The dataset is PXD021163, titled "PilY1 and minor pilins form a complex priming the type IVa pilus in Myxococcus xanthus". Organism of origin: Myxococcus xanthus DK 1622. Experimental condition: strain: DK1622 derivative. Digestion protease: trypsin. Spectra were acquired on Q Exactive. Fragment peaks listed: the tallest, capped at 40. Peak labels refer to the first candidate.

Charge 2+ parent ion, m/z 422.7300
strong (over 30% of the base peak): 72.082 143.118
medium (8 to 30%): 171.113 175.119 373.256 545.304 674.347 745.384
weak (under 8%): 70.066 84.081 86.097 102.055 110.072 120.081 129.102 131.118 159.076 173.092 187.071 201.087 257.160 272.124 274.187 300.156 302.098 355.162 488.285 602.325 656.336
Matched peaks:
| m/z | ion |
|---|---|
| 175.119 | y1 |
| 274.187 | y2 |
| 373.256 | y3 |
| 488.285 | y4 |
| 545.304 | y5 |
| 674.347 | y6 |
| 745.384 | y7 |
| 171.113 | b2 |
| 300.156 | b3 |
| 257.160 | y2-17 |
| 656.336 | y6-18 |
| 143.118 | a2 |
| 159.076 | int(EG-28) |
| 173.092 | int(AE-28) |
| 187.071 | int(EG) |
| 201.087 | int(AE) |
| 272.124 | int(GDV) |
| 302.098 | int(EGD) |
| 72.082 | immonium V |
| 102.055 | immonium E |
Top hit: VAEGDVVR
Chance of being right: 0.99
Alternative assignments: none close
Modified residues: none
Molecular formula: C35H61N11O13
Theoretical neutral mass: 843.4450 Da
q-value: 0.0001
From protein: Large ribosomal subunit protein bL21 (rplU, Q1DC97)
Measured neutral mass: 843.445 Da
Order not shown by the fragments: none